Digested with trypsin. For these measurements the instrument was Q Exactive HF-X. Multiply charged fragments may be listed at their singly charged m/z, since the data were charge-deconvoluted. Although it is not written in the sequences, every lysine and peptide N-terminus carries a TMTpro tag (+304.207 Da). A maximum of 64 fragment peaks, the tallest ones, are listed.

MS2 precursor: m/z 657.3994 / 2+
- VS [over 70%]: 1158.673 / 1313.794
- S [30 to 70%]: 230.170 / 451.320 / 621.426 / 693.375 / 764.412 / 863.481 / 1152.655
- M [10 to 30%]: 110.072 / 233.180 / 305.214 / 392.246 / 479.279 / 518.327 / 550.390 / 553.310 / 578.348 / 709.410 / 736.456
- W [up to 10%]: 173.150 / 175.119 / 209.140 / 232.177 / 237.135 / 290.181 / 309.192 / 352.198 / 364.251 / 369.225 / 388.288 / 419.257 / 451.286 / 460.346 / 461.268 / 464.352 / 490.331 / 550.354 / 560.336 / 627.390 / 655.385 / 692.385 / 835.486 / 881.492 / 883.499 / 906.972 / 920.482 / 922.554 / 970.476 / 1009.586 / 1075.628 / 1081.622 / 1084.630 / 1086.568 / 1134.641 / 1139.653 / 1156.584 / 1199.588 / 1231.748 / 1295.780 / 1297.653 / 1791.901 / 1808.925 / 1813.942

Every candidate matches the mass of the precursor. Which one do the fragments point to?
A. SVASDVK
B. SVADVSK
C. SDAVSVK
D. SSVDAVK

Candidate D: SSVDAVK. Matched b and y ions per candidate: 6 for A, 4 for B, 6 for C and 11 for D.

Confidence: very strong
Explained peaks: 305.21 = tag ion, 364.25 = a(1), 392.25 = b(1), 451.29 = a(2), 451.32 = y(1), 461.27 = b(2)-H2O, 479.28 = b(2), 550.35 = a(3), 550.39 = y(2), 560.34 = b(3)-H2O, 578.35 = b(3), 621.43 = y(3), 693.38 = b(4), 736.46 = y(4), 764.41 = b(5), 835.49 = a(6), 863.48 = b(6), 922.55 = y(6), 1313.79 = parent